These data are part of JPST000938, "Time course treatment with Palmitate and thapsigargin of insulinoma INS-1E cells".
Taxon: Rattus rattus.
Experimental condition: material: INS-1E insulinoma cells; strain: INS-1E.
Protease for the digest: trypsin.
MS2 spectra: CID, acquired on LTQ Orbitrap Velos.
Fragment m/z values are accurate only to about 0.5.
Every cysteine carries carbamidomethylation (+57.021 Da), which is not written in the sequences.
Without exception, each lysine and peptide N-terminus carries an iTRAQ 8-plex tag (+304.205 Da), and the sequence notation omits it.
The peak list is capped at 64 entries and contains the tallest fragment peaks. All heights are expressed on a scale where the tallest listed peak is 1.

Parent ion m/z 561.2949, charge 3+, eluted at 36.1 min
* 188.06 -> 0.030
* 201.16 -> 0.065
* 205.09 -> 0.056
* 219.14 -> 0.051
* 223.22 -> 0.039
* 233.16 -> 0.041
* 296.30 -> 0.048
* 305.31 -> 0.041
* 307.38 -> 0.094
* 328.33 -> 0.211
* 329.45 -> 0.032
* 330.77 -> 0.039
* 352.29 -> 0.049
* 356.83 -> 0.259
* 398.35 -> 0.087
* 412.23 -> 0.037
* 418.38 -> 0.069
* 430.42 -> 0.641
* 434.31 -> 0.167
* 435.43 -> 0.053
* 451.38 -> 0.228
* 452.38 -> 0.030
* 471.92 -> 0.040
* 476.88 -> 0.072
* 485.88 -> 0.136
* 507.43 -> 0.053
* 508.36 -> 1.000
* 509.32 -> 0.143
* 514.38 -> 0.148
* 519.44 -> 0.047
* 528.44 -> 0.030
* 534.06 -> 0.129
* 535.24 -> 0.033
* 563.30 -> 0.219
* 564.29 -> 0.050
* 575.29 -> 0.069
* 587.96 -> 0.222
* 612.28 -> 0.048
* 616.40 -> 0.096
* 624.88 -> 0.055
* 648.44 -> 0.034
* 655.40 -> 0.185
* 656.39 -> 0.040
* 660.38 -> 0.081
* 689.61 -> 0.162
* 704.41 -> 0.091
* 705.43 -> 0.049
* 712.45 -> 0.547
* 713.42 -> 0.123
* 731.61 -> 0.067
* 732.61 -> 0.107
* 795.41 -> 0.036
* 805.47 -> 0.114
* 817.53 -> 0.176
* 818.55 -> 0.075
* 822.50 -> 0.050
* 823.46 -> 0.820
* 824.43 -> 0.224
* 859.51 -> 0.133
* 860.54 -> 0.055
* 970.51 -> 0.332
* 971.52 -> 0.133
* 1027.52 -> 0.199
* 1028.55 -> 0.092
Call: EEPYFGM[Oxidation]GK (99%)
Chemical formula: C62[13C]14H116N16[15N]2O22S | Calculated monoisotopic mass: 1680.8643 Da | Precursor mass error: -0.8 ppm | Share of listed intensity explained: 76% | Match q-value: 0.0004 | Neutral mass: 1680.863 Da
Labelled peaks: 328.33: y(3)++, 356.83: y(4)++, 412.23: b(4)++, 430.42: y(5)++, 434.31: b(1), 435.43: b(1) M+1, 451.38: y(1), 452.38: y(1) M+1, 476.88: b(5)-H2O++, 485.88: b(5)++, 508.36: y(2), 509.32: y(2) M+1, 514.38: b(6)++, 563.30: b(2), 564.29: b(2) M+1, 587.96: b(7)++, 624.88: y(8)++, 655.40: y(3), 656.39: y(3) M+1, 660.38: b(3), 712.45: y(4), 713.42: y(4) M+1, 805.47: b(4)-H2O, 823.46: b(4), 824.43: b(4) M+1, 859.51: y(5), 860.54: y(5) M+1, 970.51: b(5), 971.52: b(5) M+1, 1027.52: b(6), 1028.55: b(6) M+1